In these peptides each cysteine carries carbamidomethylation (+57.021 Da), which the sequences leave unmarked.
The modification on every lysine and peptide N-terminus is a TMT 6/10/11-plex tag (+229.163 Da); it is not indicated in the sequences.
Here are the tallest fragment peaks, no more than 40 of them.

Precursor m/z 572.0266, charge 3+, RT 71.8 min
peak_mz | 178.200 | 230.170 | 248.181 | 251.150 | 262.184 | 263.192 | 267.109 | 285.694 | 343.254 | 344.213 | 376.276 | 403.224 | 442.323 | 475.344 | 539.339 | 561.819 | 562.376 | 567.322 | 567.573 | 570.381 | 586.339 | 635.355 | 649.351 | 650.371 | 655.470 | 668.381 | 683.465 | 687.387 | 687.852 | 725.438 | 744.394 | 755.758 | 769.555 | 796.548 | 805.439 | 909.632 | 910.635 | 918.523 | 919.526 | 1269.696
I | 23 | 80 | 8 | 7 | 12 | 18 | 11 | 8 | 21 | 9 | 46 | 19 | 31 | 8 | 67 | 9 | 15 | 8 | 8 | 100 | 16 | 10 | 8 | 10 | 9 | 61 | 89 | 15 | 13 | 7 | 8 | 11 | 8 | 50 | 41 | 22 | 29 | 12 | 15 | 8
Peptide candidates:
1. LVQLILHEYK - very high
Chemical formula: C76[13C]8H138N16[15N]2O19
Explained intensity: 71%
Bond coverage: 9 of 9
Organism: Mus musculus
Precursor neutral mass: 1713.058 Da
Fragment assignments:
y1: 376.276
y2: 539.339
y3: 668.381
y4: 805.439
y4 2+: 403.224
y5: 918.523
b1: 343.254
b2: 442.323
b3: 570.381
b4: 683.465
b5: 796.548
b6: 909.632
y3-H2O: 650.371
a4: 655.470
int(LH): 251.150
int(HE): 267.109
whole tag: 230.170

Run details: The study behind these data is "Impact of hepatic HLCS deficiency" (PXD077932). Sampled organism(s): Mus musculus. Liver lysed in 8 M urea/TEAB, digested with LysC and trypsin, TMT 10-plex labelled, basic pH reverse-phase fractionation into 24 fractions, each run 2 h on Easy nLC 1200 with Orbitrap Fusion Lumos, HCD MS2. Conditions of this sample: run type: fraction series; material: liver; genotype: Hlcs floxed; time: 24 h fasted; tmt mix: eGFP-injected control and iCre-injected Hlcs liver knockout; fraction: 24. Enzymatic digestion was performed using trypsin. For these measurements the instrument was Orbitrap Fusion Lumos and fragmentation was done by HCD.